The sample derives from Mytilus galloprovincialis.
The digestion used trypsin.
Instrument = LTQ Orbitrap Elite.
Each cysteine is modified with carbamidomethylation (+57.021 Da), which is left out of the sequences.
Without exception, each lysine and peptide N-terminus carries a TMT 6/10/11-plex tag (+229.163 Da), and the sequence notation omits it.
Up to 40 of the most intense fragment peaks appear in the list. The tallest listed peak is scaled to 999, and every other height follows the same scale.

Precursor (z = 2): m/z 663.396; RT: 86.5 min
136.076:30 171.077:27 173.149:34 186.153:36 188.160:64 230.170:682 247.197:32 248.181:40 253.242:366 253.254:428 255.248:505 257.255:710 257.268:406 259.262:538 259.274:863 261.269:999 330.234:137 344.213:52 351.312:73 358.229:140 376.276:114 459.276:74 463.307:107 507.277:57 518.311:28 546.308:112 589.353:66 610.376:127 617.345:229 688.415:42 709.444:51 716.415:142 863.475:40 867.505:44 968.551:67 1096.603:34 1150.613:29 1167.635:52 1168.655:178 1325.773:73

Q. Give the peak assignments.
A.
intact tag: 230.170
b4: 617.345
b5: 716.415
b1: 358.229
a1: 330.234
y3: 610.376
y1: 376.276
b3: 546.308
y2: 463.307
b2: 459.276
precursor: 1325.773
a4: 589.353
y4: 709.444
y6: 867.505
a5: 688.415
b6: 863.475
a3: 518.311

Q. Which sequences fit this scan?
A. {"QTSAVFSK": "99%"}

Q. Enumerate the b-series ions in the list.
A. b1, b2, b3, b4, b5 and b6.

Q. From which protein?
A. Vitellogenin (MGAL_10B083961, A0A8B6F3S5), residues 547 to 554.